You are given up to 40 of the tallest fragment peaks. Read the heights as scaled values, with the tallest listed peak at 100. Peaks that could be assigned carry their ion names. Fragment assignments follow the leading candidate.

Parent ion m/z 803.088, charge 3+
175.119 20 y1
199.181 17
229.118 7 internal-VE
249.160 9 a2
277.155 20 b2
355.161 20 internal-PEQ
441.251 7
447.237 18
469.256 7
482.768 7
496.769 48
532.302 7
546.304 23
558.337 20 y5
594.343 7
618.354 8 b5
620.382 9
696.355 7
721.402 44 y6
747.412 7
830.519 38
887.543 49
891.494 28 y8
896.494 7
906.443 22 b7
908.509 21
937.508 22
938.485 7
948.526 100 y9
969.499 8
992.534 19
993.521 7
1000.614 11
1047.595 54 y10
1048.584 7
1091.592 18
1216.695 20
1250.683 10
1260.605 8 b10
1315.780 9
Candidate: YLVEIQC(+57.02)PEQVVGGIYGVLNR selected as M+1 (90%)
Theoretical neutral mass: 2405.2413 Da; Backbone bonds with an ion: 10 of 20; Source protein: Elongation factor 2 (EEF2, P13639); Neutral mass: 2406.242 Da (M+1 peak); Order not fixed by the main ion series: Y1-L2, V3-I5, Q6-C7, P8-Q10, G14-I15, G17-N20

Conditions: Sampled organism(s): Homo sapiens. The experiment used HCD for fragmentation.